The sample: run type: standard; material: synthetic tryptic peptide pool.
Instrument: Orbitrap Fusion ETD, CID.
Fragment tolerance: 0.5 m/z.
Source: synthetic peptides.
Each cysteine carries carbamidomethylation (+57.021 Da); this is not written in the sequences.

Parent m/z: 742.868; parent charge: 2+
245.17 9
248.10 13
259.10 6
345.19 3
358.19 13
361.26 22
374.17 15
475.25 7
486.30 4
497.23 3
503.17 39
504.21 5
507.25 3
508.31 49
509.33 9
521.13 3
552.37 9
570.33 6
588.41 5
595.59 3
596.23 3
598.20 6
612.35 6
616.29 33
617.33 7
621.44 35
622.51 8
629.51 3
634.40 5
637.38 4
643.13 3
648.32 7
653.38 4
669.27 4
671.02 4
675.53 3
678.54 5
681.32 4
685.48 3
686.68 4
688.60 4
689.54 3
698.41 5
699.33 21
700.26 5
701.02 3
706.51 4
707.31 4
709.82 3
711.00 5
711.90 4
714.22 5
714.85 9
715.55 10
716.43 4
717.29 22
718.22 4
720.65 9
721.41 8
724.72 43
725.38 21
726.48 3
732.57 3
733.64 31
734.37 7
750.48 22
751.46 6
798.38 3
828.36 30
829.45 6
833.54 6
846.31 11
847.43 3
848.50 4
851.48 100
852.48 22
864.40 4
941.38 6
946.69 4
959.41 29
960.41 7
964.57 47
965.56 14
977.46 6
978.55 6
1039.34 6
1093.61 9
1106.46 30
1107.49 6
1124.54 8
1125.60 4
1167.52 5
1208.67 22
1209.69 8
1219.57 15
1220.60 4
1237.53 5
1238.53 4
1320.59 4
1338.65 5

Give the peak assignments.
248.10: y2+ +TK, 361.26: y3+ +I, 508.31: y4+ +F, 621.44: y5+ +L, 750.48: y6+ +E, 851.48: y7+ +T, 964.57: y8+ +L, 1093.61: y9+ +E, 1208.67: y10+ +D, 521.13: b4+, 864.40: b7+ +LTE, 977.46: b8+ +L, 1124.54: b9+ +F, 1237.53: b10+ +I, 833.54: y7-H2O+, 259.10: b2-H2O+, 374.17: b3-H2O+, 503.17: b4-H2O+, 616.29: b5-H2O+, 717.29: b6-H2O+, 846.31: b7-H2O+, 959.41: b8-H2O+, 1106.46: b9-H2O+, 1219.57: b10-H2O+, 1320.59: b11-H2O+, 733.64: prec-H2O++, 504.21: b4-H2O+ iso1, 509.33: y4+ iso1, 617.33: b5-H2O+ iso1, 622.51: y5+ iso1, 718.22: b6-H2O+ iso1, 751.46: y6+ iso1, 847.43: b7-H2O+ iso1, 852.48: y7+ iso1, 960.41: b8-H2O+ iso1, 965.56: y8+ iso1, 1107.49: b9-H2O+ iso1, 1125.60: b9+ iso1, 1209.69: y10+ iso1, 1220.60: b10-H2O+ iso1, 1238.53: b10+ iso1

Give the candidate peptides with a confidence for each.
EM[Oxidation]DELTELFITK (confidence 99%)

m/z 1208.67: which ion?
Assignment for m/z 1208.67: y10+, i.e. the last 10 residues (DELTELFITK), charge 1+.

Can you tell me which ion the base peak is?
You are looking at y7+ at m/z 851.48, which corresponds to the last 7 residues (TELFITK), charge 1+.

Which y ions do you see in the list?
y2, y3, y4, y5, y6, y7, y8, y9 and y10.